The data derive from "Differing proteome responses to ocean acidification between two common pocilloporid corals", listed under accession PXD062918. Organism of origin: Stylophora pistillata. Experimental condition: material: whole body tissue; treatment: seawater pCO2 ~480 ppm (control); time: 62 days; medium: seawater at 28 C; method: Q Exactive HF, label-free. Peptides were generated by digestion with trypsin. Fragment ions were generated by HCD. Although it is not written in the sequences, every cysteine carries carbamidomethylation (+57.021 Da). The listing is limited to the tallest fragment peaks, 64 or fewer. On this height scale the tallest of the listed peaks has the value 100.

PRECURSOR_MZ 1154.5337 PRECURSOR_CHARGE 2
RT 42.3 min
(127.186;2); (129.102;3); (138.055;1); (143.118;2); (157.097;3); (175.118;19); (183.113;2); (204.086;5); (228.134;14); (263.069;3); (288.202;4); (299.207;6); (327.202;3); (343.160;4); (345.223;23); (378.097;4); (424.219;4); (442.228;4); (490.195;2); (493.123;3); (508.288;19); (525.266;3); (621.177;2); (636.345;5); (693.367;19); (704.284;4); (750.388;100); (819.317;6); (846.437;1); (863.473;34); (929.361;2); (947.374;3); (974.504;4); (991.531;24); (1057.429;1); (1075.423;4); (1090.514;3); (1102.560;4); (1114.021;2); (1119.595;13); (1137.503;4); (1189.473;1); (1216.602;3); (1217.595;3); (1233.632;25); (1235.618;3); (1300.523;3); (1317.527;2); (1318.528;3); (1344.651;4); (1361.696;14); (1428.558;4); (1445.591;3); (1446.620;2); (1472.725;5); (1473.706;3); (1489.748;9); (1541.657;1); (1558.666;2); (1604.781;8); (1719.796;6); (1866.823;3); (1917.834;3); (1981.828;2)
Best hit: VGAVDM[Oxidation]DDQQNQQIGGQYGIR
Probability correct: 80%
Alternatives: VGAVDM[Oxidation]DDQQNQQLGGQYGIR (15%)
Assigned peaks for the first candidate:
a2: 129.10
b2: 157.10
y1: 175.12
b3: 228.13
internal DM[Oxidation]: 263.07
y2: 288.20
a4: 299.21
b4: 327.20
internal GAVD: 343.16
y3: 345.22
internal DM[Oxidation]D: 378.10
b5-18: 424.22
b5: 442.23
internal DM[Oxidation]DD: 493.12
y4: 508.29
b6-64: 525.27
y5: 636.35
y6: 693.37
b7: 704.28
y7: 750.39
b8: 819.32
y8-17: 846.44
y8: 863.47
b9-18: 929.36
b9: 947.37
y9-17: 974.50
y9: 991.53
b10-18: 1057.43
y10-17: 1102.56
y10: 1119.60
b11: 1189.47
y11-17: 1216.60
y11-17+i: 1217.60
y11: 1233.63
b12: 1317.53
y12-17: 1344.65
y12: 1361.70
b13-17: 1428.56
b13: 1445.59
y13-17: 1472.73
y13: 1489.75
b14-17: 1541.66
b14: 1558.67
y14: 1604.78
y15: 1719.80
y16: 1866.82